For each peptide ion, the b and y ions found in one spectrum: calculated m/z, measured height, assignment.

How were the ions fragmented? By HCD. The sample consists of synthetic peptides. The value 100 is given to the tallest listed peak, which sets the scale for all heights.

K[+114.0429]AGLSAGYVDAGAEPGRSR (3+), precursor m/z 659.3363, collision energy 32
```
m_z=175.1190 int=2 assignment=y1
m_z=262.1510 int=1 assignment=y2
m_z=286.6668 int=6 assignment=y5++
m_z=314.1823 int=9 assignment=b2
m_z=371.2037 int=4 assignment=b3
m_z=415.2174 int=1 assignment=y8++
m_z=450.7359 int=32 assignment=y9++
m_z=484.2878 int=4 assignment=b4
m_z=508.2494 int=2 assignment=y10++
m_z=557.7836 int=3 assignment=y11++
m_z=571.3198 int=1 assignment=b5
m_z=572.3263 int=12 assignment=y5
m_z=639.3153 int=3 assignment=y12++
m_z=642.3569 int=1 assignment=b6
m_z=667.8260 int=13 assignment=y13++
m_z=699.3784 int=1 assignment=b7
m_z=703.3445 int=16 assignment=y14++
m_z=746.8606 int=50 assignment=y15++
m_z=803.4026 int=13 assignment=y16++
m_z=829.4275 int=2 assignment=y8
m_z=831.9133 int=100 assignment=y17++
m_z=862.4418 int=1 assignment=b8
m_z=867.4319 int=41 assignment=y18++
m_z=900.4646 int=8 assignment=y9
m_z=901.4450 int=2 assignment=b18++
m_z=1015.4915 int=2 assignment=y10
```

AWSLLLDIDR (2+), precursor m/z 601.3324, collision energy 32
```
m_z=175.1190 int=60 assignment=y1
m_z=258.1237 int=44 assignment=b2
m_z=345.1557 int=13 assignment=b3
m_z=403.2299 int=17 assignment=y3
m_z=458.2398 int=5 assignment=b4
m_z=518.2569 int=20 assignment=y4
m_z=631.3409 int=50 assignment=y5
m_z=744.4250 int=49 assignment=y6
m_z=857.5091 int=26 assignment=y7
m_z=944.5411 int=100 assignment=y8
```

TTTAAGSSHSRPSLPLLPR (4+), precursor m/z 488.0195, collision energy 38
```
m_z=175.1190 int=11 assignment=y1
m_z=203.1026 int=22 assignment=b2
m_z=272.1717 int=30 assignment=y2
m_z=298.2000 int=20 assignment=y5++
m_z=385.2558 int=25 assignment=y3
m_z=424.9227 int=6 assignment=y11+++
m_z=452.2285 int=2 assignment=b14+++
m_z=453.9334 int=2 assignment=y12+++
m_z=482.9440 int=3 assignment=y13+++
m_z=498.3398 int=27 assignment=y4
m_z=501.9512 int=3 assignment=y14+++
m_z=524.8349 int=3 assignment=y9++
m_z=525.6302 int=11 assignment=y15+++
m_z=549.3093 int=2 assignment=y16+++
m_z=568.3510 int=26 assignment=y10++
m_z=590.2780 int=2 assignment=b7
m_z=595.3926 int=57 assignment=y5
m_z=636.8804 int=24 assignment=y11++
m_z=680.3964 int=26 assignment=y12++
m_z=723.9124 int=18 assignment=y13++
m_z=752.4232 int=78 assignment=y14++
m_z=787.9417 int=100 assignment=y15++
m_z=823.4603 int=36 assignment=y16++
m_z=892.5615 int=33 assignment=y8
```

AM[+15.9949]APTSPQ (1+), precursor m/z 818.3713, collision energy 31
```
m_z=219.0798 int=17 assignment=b2
m_z=244.1292 int=100 assignment=y2
m_z=290.1169 int=27 assignment=b3
m_z=331.1612 int=24 assignment=y3
m_z=529.2617 int=61 assignment=y5
m_z=575.2494 int=28 assignment=b6
m_z=600.2988 int=26 assignment=y6
```

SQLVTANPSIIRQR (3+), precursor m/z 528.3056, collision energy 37
```
m_z=175.1190 int=15 assignment=y1
m_z=216.0979 int=99 assignment=b2
m_z=303.1775 int=5 assignment=y2
m_z=329.1819 int=21 assignment=b3
m_z=435.2694 int=29 assignment=y7++
m_z=459.2786 int=2 assignment=y3
m_z=492.2909 int=20 assignment=y8++
m_z=527.8094 int=26 assignment=y9++
m_z=572.3627 int=2 assignment=y4
m_z=578.3333 int=100 assignment=y10++
m_z=627.8675 int=93 assignment=y11++
m_z=684.4095 int=94 assignment=y12++
m_z=772.4788 int=3 assignment=y6
m_z=869.5316 int=16 assignment=y7
m_z=983.5745 int=5 assignment=y8
m_z=1054.6116 int=3 assignment=y9
m_z=1155.6593 int=3 assignment=y10
```

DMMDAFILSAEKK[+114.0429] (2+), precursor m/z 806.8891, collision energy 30
```
m_z=247.0747 int=50 assignment=b2
m_z=261.1557 int=17 assignment=y1
m_z=378.1152 int=11 assignment=b3
m_z=389.2507 int=35 assignment=y2
m_z=493.1421 int=23 assignment=b4
m_z=518.2933 int=17 assignment=y3
m_z=564.1793 int=32 assignment=b5
m_z=589.3304 int=28 assignment=y4
m_z=676.3624 int=80 assignment=y5
m_z=711.2477 int=30 assignment=b6
m_z=749.3756 int=1 assignment=y12++
m_z=789.4465 int=100 assignment=y6
m_z=824.3317 int=12 assignment=b7
m_z=902.5306 int=63 assignment=y7
m_z=937.4158 int=3 assignment=b8
m_z=1049.5990 int=51 assignment=y8
m_z=1120.6361 int=23 assignment=y9
m_z=1235.6631 int=23 assignment=y10
m_z=1366.7035 int=9 assignment=y11
```

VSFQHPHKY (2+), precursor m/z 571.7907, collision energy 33
```
m_z=182.0812 int=7 assignment=y1
m_z=187.1077 int=27 assignment=b2
m_z=310.1761 int=58 assignment=y2
m_z=334.1761 int=3 assignment=b3
m_z=341.1770 int=4 assignment=y5++
m_z=405.2063 int=6 assignment=y6++
m_z=447.2350 int=40 assignment=y3
m_z=462.2347 int=7 assignment=b4
m_z=478.7405 int=37 assignment=y7++
m_z=481.2538 int=32 assignment=b8++
m_z=522.2565 int=93 assignment=y8++
m_z=544.2878 int=100 assignment=y4
m_z=599.2936 int=35 assignment=b5
m_z=681.3467 int=25 assignment=y5
m_z=696.3464 int=3 assignment=b6
m_z=809.4053 int=17 assignment=y6
m_z=833.4053 int=16 assignment=b7
m_z=956.4737 int=42 assignment=y7
m_z=961.5002 int=3 assignment=b8
m_z=1043.5057 int=42 assignment=y8
```

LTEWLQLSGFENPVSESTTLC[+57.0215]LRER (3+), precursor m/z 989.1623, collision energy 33
```
m_z=175.1190 int=15 assignment=y1
m_z=215.1390 int=12 assignment=b2
m_z=304.1616 int=4 assignment=y2
m_z=344.1816 int=16 assignment=b3
m_z=530.2609 int=17 assignment=b4
m_z=568.2980 int=6 assignment=y9++
m_z=643.3450 int=9 assignment=b5
m_z=676.3354 int=4 assignment=y11++
m_z=733.3774 int=4 assignment=y5
m_z=771.4036 int=4 assignment=b6
m_z=774.3959 int=24 assignment=y13++
m_z=831.4174 int=29 assignment=y14++
m_z=846.4614 int=2 assignment=y6
m_z=884.4876 int=3 assignment=b7
m_z=895.9387 int=12 assignment=y15++
m_z=969.4729 int=10 assignment=y16++
m_z=997.9836 int=49 assignment=y17++
m_z=1041.4996 int=100 assignment=y18++
m_z=1098.0417 int=69 assignment=y19++
m_z=1135.5889 int=7 assignment=y9
m_z=1162.0709 int=54 assignment=y20++
m_z=1218.6130 int=31 assignment=y21++
m_z=1304.6521 int=2 assignment=b11
m_z=1311.6527 int=8 assignment=y22++
m_z=1351.6635 int=3 assignment=y11
m_z=1376.1740 int=3 assignment=y23++
m_z=1547.7847 int=2 assignment=y13
```

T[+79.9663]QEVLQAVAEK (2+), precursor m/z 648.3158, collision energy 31
```
m_z=147.1128 int=48 assignment=y1
m_z=276.1554 int=23 assignment=y2
m_z=347.1925 int=48 assignment=y3
m_z=446.2609 int=22 assignment=y4
m_z=517.2980 int=35 assignment=y5
m_z=645.3566 int=53 assignment=y6
m_z=758.4407 int=88 assignment=y7
m_z=857.5091 int=100 assignment=y8
m_z=986.5517 int=68 assignment=y9
m_z=1114.6102 int=18 assignment=y10
```

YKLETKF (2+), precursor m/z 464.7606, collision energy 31
```
m_z=166.0863 int=65 assignment=y1
m_z=292.1656 int=43 assignment=b2
m_z=294.1812 int=57 assignment=y2
m_z=383.2289 int=32 assignment=y6++
m_z=395.2289 int=47 assignment=y3
m_z=405.2496 int=17 assignment=b3
m_z=524.2715 int=20 assignment=y4
m_z=534.2922 int=9 assignment=b4
m_z=637.3555 int=100 assignment=y5
m_z=765.4505 int=34 assignment=y6
```

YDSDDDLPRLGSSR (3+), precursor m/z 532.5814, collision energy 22
```
m_z=279.0975 int=25 assignment=b2
m_z=366.1296 int=2 assignment=b3
m_z=386.7249 int=5 assignment=y7++
m_z=443.2669 int=7 assignment=y8++
m_z=500.7803 int=6 assignment=y9++
m_z=558.2938 int=9 assignment=y10++
m_z=615.8073 int=10 assignment=y11++
m_z=659.3233 int=100 assignment=y12++
m_z=716.8368 int=38 assignment=y13++
```